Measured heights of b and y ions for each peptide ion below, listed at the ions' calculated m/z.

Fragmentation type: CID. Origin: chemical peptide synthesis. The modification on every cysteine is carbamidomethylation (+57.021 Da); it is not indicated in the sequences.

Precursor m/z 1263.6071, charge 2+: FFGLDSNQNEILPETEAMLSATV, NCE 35
<peaks>
- 352.17 (1) "b3"
- 377.20 (1) "y4"
- 465.25 (1) "b4"
- 490.29 (1) "y5"
- 580.28 (5) "b5"
- 621.33 (1) "y6"
- 667.31 (1) "b6"
- 692.36 (1) "y7"
- 781.35 (1) "b7"
- 821.41 (1) "y8"
- 909.41 (5) "b8"
- 922.46 (1) "y9"
- 1023.45 (4) "b9"
- 1051.50 (1) "y10"
- 1148.55 (27) "y11"
- 1152.50 (10) "b10"
- 1265.58 (4) "b11"
- 1374.72 (1) "y13"
- 1378.66 (100) "b12"
- 1475.72 (1) "b13"
- 1503.76 (1) "y14"
- 1604.76 (6) "b14"
- 1617.80 (1) "y15"
- 1705.81 (2) "b15"
- 1834.85 (2) "b16"
- 1859.91 (1) "y17"
- 1905.89 (5) "b17"
- 1946.94 (1) "y18"
</peaks>

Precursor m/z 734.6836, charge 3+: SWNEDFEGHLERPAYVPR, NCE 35
<peaks>
- 272.17 (1) "y2"
- 274.12 (10) "b2"
- 303.17 (1) "y5++"
- 351.70 (1) "y6++"
- 371.24 (1) "y3"
- 388.16 (1) "b3"
- 429.75 (5) "y7++"
- 494.27 (5) "y8++"
- 517.20 (2) "b4"
- 534.30 (1) "y4"
- 605.34 (3) "y5"
- 619.34 (7) "y10++"
- 632.23 (7) "b5"
- 647.85 (23) "y11++"
- 672.78 (1) "b11++"
- 702.39 (8) "y6"
- 712.38 (17) "y12++"
- 750.83 (4) "b12++"
- 779.30 (2) "b6"
- 785.91 (26) "y13++"
- 799.36 (1) "b13++"
- 834.87 (1) "b14++"
- 843.42 (31) "y14++"
- 858.49 (1) "y7"
- 907.94 (38) "y15++"
- 908.34 (31) "b7"
- 916.41 (1) "b15++"
- 964.97 (100) "y16++"
- 965.36 (100) "b8"
- 965.94 (41) "b16++"
- 987.54 (3) "y8"
- 1014.47 (1) "b17++"
- 1100.62 (6) "y9"
- 1102.42 (2) "b9"
- 1215.51 (1) "b10"
- 1237.68 (1) "y10"
- 1294.70 (1) "y11"
- 1344.55 (1) "b11"
- 1500.65 (1) "b12"
- 1570.81 (1) "y13"
</peaks>

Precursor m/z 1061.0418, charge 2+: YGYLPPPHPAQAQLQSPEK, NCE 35
<peaks>
- 373.21 (2) "y3"
- 384.16 (2) "b3"
- 460.24 (2) "y4"
- 497.24 (1) "b4"
- 511.76 (1) "b9++"
- 514.77 (1) "y9++"
- 547.28 (1) "b10++"
- 550.29 (1) "y10++"
- 588.30 (1) "y5"
- 594.29 (1) "b5"
- 598.82 (1) "y11++"
- 611.31 (1) "b11++"
- 667.35 (1) "y12++"
- 691.34 (1) "b6"
- 701.38 (1) "y6"
- 715.87 (7) "y13++"
- 764.40 (11) "y14++"
- 767.40 (1) "b14++"
- 788.40 (1) "b7"
- 812.93 (100) "y15++"
- 829.44 (1) "y7"
- 831.43 (1) "b15++"
- 869.47 (5) "y16++"
- 874.94 (1) "b16++"
- 900.48 (1) "y8"
- 923.47 (1) "b17++"
- 925.46 (7) "b8"
- 951.00 (1) "y17++"
- 979.51 (1) "y18++"
- 987.99 (2) "b18++"
- 1022.51 (1) "b9"
- 1028.54 (4) "y9"
- 1093.55 (1) "b10"
- 1099.57 (1) "y10"
- 1196.63 (21) "y11"
- 1221.61 (1) "b11"
- 1292.64 (1) "b12"
- 1333.69 (2) "y12"
- 1420.70 (1) "b13"
- 1430.74 (8) "y13"
- 1527.79 (13) "y14"
- 1533.78 (2) "b14"
- 1624.84 (18) "y15"
- 1661.84 (4) "b15"
- 1737.93 (1) "y16"
- 1748.88 (3) "b16"
- 1974.97 (1) "b18"
</peaks>

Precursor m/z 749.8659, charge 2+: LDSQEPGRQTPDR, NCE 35
<peaks>
- 229.12 (1) "b2"
- 290.15 (1) "y2"
- 316.15 (1) "b3"
- 387.20 (2) "y3"
- 415.22 (1) "y7++"
- 442.22 (1) "b8++"
- 444.21 (1) "b4"
- 463.74 (16) "y8++"
- 488.25 (1) "y4"
- 506.25 (1) "b9++"
- 528.27 (1) "y9++"
- 573.25 (1) "b5"
- 592.29 (1) "y10++"
- 616.30 (2) "y5"
- 635.81 (100) "y11++"
- 662.81 (1) "b12++"
- 670.30 (1) "b6"
- 693.32 (1) "y12++"
- 883.43 (1) "b8"
- 926.48 (2) "y8"
- 1011.49 (1) "b9"
- 1055.52 (1) "y9"
- 1112.53 (2) "b10"
- 1183.58 (1) "y10"
- 1209.59 (1) "b11"
- 1270.61 (1) "y11"
- 1324.61 (10) "b12"
</peaks>